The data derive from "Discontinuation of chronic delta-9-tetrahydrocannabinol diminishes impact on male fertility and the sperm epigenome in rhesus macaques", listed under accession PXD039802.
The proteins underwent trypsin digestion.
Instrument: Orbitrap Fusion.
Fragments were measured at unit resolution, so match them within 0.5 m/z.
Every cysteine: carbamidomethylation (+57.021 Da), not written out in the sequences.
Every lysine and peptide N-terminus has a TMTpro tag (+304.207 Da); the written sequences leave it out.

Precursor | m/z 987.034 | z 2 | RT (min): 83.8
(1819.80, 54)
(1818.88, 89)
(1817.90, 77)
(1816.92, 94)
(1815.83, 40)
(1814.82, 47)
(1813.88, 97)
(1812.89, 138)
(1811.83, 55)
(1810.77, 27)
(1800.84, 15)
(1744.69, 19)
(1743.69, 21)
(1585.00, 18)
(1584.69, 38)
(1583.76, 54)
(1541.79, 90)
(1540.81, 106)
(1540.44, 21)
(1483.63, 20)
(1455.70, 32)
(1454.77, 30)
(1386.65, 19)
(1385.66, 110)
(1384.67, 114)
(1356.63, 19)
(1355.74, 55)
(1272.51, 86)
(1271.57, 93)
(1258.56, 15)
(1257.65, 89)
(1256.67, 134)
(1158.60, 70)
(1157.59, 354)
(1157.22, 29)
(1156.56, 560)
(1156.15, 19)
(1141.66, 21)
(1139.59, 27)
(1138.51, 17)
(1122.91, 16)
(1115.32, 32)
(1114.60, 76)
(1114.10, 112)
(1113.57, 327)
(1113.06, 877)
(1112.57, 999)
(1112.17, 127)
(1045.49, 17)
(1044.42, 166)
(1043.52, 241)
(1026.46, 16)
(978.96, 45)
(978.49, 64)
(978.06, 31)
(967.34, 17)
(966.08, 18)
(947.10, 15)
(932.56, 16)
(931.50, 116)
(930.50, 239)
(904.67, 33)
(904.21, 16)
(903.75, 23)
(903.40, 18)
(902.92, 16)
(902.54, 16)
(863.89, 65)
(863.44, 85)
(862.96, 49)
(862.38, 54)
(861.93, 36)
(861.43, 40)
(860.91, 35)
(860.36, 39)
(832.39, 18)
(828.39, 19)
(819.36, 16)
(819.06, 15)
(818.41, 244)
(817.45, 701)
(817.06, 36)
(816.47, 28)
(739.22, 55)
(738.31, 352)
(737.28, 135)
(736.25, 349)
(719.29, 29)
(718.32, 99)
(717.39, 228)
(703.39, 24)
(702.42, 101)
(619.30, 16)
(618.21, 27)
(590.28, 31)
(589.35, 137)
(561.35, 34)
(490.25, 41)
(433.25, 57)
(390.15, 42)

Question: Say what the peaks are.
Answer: b5 = 817.45, y11 = 1156.56, b5 M+1 = 818.41, y10 = 1043.52, b6 = 930.50, y7 = 717.39, y10 M+1 = 1044.42, b3 = 589.35, b9 = 1256.67, b6 M+1 = 931.50, y13 = 1384.67, y13 M+1 = 1385.66, y15 = 1540.81, b4 = 702.42, y7 M+1 = 718.32, y12 = 1271.57, y15 M+1 = 1541.79, b9 M+1 = 1257.65, y12 M+1 = 1272.51, b1 = 433.25, b10 = 1355.74, b12 = 1583.76, y4 = 390.15, b2 = 490.25, b12 M+1 = 1584.69, a3 = 561.35, b11 M+1 = 1455.70, b3 M+1 = 590.28, prec-H2O^2+ = 978.06, b11 = 1454.77, y6 = 618.21, y11-NH3 = 1139.59, b4 M+1 = 703.39, b8 = 1141.66, b10 M+1 = 1356.63

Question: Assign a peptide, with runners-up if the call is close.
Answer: QGVLDLPNDVVEGSAR
P(correct): 99%

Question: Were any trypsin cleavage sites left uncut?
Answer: It has none.

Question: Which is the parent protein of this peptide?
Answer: Ovostatin homolog 2-like (LOC722305, F6TLI5), residues 877 to 892.

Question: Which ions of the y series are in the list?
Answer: y4, y6, y7, y10, y11, y12, y13 and y15.